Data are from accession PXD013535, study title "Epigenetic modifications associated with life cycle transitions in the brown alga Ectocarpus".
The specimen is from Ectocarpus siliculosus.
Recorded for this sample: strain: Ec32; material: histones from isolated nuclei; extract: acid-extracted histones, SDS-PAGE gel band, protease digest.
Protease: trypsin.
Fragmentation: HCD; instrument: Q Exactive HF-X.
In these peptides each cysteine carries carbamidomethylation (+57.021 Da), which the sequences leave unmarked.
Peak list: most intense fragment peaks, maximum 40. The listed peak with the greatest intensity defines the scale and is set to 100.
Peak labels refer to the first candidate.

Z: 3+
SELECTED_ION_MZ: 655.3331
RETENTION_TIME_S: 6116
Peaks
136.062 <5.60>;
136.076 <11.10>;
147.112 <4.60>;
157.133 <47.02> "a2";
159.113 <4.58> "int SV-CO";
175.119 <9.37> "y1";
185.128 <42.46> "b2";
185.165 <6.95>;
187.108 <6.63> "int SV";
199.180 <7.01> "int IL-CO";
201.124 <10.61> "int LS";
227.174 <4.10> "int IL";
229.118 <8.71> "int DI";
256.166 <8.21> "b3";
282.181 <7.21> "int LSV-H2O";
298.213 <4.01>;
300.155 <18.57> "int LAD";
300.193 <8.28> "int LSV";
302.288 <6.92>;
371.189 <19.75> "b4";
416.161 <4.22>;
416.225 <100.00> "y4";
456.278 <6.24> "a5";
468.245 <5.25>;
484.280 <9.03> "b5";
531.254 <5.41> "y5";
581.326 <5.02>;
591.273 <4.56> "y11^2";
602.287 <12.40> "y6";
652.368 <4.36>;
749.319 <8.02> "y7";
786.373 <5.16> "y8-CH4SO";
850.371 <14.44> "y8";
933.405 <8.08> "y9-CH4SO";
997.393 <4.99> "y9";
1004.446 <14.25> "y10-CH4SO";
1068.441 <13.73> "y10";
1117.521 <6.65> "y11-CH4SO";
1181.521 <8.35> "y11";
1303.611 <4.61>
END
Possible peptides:
#1 ALADILSVLAM(ox)TM(ox)ADPGSR | 0.99
Mods: oxidation on M11 and oxidation on M13; Error: +1.0 ppm; Intensity explained: 87%; Cleavages seen: 13 of 18; Protein's organism: Ectocarpus siliculosus; Precursor neutral mass: 1962.977 Da; Order not fixed by the main ion series: A1-L2, L6-V8, P16-S18